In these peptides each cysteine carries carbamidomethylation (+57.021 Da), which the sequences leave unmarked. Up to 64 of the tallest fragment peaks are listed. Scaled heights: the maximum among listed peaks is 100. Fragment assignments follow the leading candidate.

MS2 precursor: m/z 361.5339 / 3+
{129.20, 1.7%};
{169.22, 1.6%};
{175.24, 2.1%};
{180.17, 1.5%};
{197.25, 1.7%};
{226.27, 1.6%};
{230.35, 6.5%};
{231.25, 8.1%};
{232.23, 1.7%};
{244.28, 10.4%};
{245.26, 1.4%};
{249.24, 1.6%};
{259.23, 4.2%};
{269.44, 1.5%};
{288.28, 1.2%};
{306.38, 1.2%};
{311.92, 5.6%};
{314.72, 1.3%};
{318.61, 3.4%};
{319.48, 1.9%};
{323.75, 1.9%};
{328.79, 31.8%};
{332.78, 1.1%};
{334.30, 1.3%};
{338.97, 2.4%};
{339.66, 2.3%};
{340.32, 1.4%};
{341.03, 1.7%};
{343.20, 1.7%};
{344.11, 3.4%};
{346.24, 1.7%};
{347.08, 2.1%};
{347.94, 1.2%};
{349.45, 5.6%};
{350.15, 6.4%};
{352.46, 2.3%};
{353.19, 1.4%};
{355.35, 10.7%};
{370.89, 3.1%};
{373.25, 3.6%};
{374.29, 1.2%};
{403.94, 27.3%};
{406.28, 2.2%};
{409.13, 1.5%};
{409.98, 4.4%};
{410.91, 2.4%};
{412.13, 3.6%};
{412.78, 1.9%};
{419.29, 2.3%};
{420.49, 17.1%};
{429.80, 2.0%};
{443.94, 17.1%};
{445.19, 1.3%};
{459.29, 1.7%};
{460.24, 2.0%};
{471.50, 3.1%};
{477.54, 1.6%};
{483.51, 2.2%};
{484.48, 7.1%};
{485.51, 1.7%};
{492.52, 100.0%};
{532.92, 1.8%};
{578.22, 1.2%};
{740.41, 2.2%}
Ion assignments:
- y2, 244.28
- y8³⁺, 328.79
- y3, 373.25
- y3 iso1, 374.29
- b7²⁺, 420.49
- y7²⁺, 443.94
- y8²⁺, 492.52
Candidates:
- VPLREDEPK, probability 80%
Precursor neutral mass: 1081.580 Da

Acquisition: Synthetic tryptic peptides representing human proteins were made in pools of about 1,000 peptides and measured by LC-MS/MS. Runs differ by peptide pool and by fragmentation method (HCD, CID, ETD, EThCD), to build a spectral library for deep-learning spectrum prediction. Fragment spectra were generated by CID and measured on Orbitrap Fusion ETD. The fragment scans are low resolution (about ±0.5 m/z). Source: synthetic peptides.